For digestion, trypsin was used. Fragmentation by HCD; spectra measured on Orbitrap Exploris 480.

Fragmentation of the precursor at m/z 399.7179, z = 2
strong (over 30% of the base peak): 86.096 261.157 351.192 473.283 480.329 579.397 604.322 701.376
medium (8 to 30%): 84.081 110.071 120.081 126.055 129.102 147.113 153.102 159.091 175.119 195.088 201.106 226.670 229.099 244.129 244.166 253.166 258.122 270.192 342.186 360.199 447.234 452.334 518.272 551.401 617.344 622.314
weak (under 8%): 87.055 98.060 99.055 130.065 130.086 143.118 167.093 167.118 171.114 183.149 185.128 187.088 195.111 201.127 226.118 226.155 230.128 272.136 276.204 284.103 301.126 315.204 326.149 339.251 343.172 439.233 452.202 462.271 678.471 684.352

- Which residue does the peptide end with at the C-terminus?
  Arginine, written R.

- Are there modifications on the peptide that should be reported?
  No modification to report.

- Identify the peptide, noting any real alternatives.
  PPMLANR
Est. probability: 98%

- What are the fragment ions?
  175.119,y1+
360.199,y3+
473.283,y4+
604.322,y5+
701.376,y6+
351.192,y6++
195.111,b2+
439.233,b4+
272.136,y2-NH3+
342.186,y3-H2O+
343.172,y3-NH3+
684.352,y6-NH3+
167.118,a2+
86.096,imm(L/I)
87.055,imm(N)

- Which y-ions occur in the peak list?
  y1, y3, y4, y5 and y6.